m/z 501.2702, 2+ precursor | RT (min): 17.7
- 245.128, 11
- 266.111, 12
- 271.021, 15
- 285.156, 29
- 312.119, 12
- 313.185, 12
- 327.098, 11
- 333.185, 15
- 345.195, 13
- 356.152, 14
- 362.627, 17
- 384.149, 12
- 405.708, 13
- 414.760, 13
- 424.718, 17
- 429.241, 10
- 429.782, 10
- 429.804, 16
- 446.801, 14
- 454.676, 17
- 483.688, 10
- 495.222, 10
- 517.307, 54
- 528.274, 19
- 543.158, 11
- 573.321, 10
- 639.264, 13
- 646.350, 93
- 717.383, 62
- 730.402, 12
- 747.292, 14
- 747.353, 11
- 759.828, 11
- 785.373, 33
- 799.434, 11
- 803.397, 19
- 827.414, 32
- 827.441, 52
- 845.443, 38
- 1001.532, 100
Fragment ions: 333.185 y3, 517.307 y5, 646.350 y6, 717.383 y7, 845.443 y8, 285.156 b3, 827.414 b9, 245.128 y2-17, 429.241 y4-17, 827.441 y8-18, 1001.532 p
Top candidate: GVQAEALASR (99%)
Formula: C41H72N14O15 | Monoisotopic mass: 1000.5302 Da | Mass error: -4.3 ppm | Matched intensity: 55% | Cleavages seen: 6 of 9 | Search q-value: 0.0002 | Protein's organism: Bos taurus | Measured neutral mass: 1000.526 Da

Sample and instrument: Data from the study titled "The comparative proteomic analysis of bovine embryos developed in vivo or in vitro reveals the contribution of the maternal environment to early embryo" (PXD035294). The sample was prepared from Bos taurus. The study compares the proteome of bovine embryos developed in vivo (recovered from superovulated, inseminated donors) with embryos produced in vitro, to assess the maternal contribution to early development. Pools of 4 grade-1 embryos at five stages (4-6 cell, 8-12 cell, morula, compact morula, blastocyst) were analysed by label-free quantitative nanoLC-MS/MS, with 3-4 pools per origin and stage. The sample: material: pool of 4 embryos; time: 8-12 cell stage. Protein cleavage by trypsin. Acquisition instrument: timsTOF.